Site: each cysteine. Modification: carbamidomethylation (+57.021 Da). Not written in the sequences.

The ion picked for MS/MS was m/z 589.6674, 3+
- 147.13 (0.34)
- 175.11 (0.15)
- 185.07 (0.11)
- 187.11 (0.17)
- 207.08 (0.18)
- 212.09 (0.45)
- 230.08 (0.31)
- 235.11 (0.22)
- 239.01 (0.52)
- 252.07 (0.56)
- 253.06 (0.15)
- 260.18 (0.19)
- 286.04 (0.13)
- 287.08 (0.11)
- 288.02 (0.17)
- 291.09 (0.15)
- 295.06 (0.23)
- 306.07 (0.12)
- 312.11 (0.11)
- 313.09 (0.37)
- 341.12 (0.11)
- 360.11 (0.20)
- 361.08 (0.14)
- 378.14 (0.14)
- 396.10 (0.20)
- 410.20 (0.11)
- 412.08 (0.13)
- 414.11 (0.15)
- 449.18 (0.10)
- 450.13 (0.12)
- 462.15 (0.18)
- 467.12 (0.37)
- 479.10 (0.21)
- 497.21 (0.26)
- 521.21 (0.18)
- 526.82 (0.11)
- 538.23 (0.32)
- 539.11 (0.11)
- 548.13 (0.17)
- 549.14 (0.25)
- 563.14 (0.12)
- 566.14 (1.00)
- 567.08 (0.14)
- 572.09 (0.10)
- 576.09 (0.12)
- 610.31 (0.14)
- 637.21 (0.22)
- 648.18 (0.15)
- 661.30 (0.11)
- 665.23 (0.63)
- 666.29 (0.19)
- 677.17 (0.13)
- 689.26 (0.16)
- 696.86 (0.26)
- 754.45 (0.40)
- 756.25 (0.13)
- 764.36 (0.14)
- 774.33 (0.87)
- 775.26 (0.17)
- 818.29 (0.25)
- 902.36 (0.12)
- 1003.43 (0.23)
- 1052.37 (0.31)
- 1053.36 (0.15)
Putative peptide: HNGTGVVVTKPNTTTLK
Est. probability: 99%
Alternative assignments: nothing close
Elemental formula: C76H131N23O25 | Precursor mass error: +6.6 ppm | Share of listed intensity explained: 48% | Measured neutral mass: 1765.980 Da
Ion assignments:
147.13 y_1
252.07 b_2
260.18 y_2
410.20 b_4
450.13 b_5-NH3
462.15 y_4
467.12 b_5
497.21 b_10(2+)
548.13 b_6-H2O
549.14 b_6-NH3
563.14 y_5
566.14 b_6
567.08 b_6 13C
637.21 a_7
648.18 b_7-NH3
665.23 b_7
666.29 b_7 13C
677.17 y_6
754.45 b_15(2+)
764.36 b_8
774.33 y_7
775.26 y_7 13C
902.36 y_8
1003.43 y_9

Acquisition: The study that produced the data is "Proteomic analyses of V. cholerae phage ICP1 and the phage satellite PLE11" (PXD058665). Species in the dataset: Vibrio cholerae O1 biovar El Tor str. N16961 and Vibrio phage ICP1_2006_E. Sample details: strain: ICP1_2006_Dha_E deltaCRISPR deltacas2-3; material: purified ICP1 virions; genotype: PLE-negative host; treatment: infection with ICP1_2006_Dha_E deltaCRISPR deltacas2-3 at MOI 2.5. enzyme=trypsin. Fragmentation was carried out by HCD, with Orbitrap Fusion Lumos as the instrument. Fragment masses are of low resolution, good to about 0.5 m/z.